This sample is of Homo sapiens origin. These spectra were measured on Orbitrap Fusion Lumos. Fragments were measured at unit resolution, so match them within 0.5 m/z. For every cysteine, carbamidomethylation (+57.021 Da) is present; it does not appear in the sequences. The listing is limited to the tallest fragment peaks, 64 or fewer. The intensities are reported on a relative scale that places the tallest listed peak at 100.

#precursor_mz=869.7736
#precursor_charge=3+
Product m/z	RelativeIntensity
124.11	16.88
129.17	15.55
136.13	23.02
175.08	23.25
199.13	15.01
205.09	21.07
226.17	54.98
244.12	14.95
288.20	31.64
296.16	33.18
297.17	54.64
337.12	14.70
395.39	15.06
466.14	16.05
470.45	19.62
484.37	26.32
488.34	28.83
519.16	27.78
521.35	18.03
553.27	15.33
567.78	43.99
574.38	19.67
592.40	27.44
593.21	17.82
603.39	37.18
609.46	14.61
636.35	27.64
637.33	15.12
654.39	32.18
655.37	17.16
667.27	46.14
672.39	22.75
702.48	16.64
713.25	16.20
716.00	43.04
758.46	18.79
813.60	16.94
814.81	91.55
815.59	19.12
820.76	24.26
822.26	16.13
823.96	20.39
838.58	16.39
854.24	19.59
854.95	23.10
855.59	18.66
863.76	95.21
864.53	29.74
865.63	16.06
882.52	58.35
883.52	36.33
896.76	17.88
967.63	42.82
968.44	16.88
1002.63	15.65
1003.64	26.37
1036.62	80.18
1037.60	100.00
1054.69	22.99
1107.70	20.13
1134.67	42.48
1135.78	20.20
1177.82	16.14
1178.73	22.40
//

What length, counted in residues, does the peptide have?
Residue count: 25.

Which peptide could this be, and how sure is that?
TPTLASTPIPPTPQAPS(ph)PAVDAEIR
Assignment confidence: confident, 99%
Next best: n/a

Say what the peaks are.
175.08 -> y1; 199.13 -> b2; 288.20 -> y2; 395.39 -> b4-H2O; 470.45 -> y9-H3PO4^2 or y4-H2O; 484.37 -> b5; 488.34 -> y4; 553.27 -> b6-H2O; 567.78 -> y10^2; 603.39 -> y5; 654.39 -> b7-H2O; 655.37 -> b7-H2O isotope; 667.27 -> y12^2; 672.39 -> b7; 702.48 -> y6; 716.00 -> y13^2; 814.81 -> y15^2; 820.76 -> b17-H3PO4^2; 882.52 -> b9; 883.52 -> b9 isotope; 1036.62 -> y10-H3PO4; 1037.60 -> y9; 1107.70 -> y11-H3PO4; 1134.67 -> y10; 1135.78 -> y10 isotope; 1177.82 -> b12

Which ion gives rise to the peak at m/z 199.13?
Ion b2 is the peak at m/z 199.13: the first 2 residues (TP), charge 1+.

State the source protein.
Nestin (NES, P48681), residues 382 to 406.

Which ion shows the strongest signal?
mz=1037.60; ion=y9; description=the last 9 residues (SPAVDAEIR), charge 1+

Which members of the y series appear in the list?
y1, y2, y4, y5, y6, y9, y10, y12, y13 and y15.